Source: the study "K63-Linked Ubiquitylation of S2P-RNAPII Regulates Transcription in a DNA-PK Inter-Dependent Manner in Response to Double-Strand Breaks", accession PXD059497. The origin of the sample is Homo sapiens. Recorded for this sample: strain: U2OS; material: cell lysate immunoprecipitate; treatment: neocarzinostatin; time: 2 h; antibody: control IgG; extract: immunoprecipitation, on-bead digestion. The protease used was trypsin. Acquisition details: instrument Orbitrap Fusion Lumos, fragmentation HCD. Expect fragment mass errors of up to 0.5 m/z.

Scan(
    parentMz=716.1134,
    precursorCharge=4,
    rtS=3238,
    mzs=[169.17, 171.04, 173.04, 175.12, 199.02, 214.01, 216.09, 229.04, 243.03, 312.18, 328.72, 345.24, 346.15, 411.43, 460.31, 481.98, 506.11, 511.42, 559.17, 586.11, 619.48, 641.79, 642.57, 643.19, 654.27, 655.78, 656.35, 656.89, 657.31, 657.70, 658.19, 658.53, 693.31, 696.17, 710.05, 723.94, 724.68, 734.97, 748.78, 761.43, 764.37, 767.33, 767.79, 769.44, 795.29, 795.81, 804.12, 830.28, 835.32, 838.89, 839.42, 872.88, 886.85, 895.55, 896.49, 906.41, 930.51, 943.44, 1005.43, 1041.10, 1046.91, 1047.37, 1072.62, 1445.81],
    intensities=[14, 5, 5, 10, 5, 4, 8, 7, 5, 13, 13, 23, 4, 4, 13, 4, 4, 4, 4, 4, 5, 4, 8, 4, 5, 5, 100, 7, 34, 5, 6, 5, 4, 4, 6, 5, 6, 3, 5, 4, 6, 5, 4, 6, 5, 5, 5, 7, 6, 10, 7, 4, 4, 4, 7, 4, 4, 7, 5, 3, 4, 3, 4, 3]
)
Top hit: KTDKYGFLGGSQYSGSLESSIPVDVAR (high, 99%)
Mods: none; Monoisotopic mass: 2860.4243 Da; Precursor mass error: +0.1 ppm; Protein match: TBC1 domain family member 10B (TBC1D10B, Q4KMP7); Residues: 303-329; Taxon: Homo sapiens; Order taken from the database: K1-G6, F7-Q12, S14-S16, P22-V23, V25-A26
Peak labels: 175.12 = y1; 345.24 = y3; 460.31 = y4; 656.35 = y6; 328.72 = y6^2+; 769.44 = y7; 943.44 = y9; 1072.62 = y10; 693.31 = b6; 641.79 = b12^2+; 1445.81 = b13; 838.89 = b16^2+; 895.55 = b17^2+; 1046.91 = b20^2+